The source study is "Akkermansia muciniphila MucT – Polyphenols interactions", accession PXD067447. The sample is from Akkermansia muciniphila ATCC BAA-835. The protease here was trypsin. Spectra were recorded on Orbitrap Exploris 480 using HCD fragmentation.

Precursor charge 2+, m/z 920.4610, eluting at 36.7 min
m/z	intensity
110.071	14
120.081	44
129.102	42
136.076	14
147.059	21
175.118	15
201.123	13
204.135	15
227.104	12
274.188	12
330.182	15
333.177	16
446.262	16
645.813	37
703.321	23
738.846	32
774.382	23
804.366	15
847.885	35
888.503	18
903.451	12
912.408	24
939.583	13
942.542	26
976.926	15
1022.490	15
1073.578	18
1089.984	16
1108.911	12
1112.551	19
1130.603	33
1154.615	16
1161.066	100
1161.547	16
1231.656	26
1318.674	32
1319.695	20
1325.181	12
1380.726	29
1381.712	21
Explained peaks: imm(F) 120.081, y1 175.118, y8 942.542, y10 1154.615, y12 1380.726
Putative IDs:
#1 GMEAAPEPDPLPFEAIR (prob. 90%)
PTMs: none; Calculated mass: 1838.8873 Da; Precursor error: +11.0 ppm; Share of listed intensity explained: 14%; Bond coverage: 4 of 16; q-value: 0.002; Protein match: YD repeat protein (Amuc_2152, B2UPT2); Position in protein: 27-43; Taxon: Akkermansia muciniphila; Measured neutral mass: 1838.907 Da; Order not fixed by the main ion series: G1-A5, P6-E7, P8-D9, P10-I16